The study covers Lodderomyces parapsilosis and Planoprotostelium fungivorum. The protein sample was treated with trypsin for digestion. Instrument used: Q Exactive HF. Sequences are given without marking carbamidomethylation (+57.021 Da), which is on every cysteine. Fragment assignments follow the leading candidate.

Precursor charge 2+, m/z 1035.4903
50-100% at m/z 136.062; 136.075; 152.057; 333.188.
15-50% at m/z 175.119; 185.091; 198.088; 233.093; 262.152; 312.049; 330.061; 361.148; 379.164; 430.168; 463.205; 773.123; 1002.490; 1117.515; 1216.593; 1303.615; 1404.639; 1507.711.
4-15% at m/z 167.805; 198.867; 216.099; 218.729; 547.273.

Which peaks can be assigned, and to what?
[(175.119, "y1"), (262.152, "y2"), (333.188, "y3"), (1117.515, "y10"), (1216.593, "y11"), (1303.615, "y12"), (216.099, "b2"), (379.164, "b3"), (198.088, "b2-H2O"), (361.148, "b3-H2O"), (136.075, "Y immonium")]

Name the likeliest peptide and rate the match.
QSYSVTTSVNNNDIVDASR (very high, 99%)

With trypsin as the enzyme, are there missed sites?
None.

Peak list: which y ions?
y1, y2, y3, y10, y11 and y12.

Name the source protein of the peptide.
Uncharacterized protein (PROFUN_00430, A0A2P6N0T4, Planoprotostelium fungivorum), residues 201 to 219.

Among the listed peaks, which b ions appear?
b2 and b3.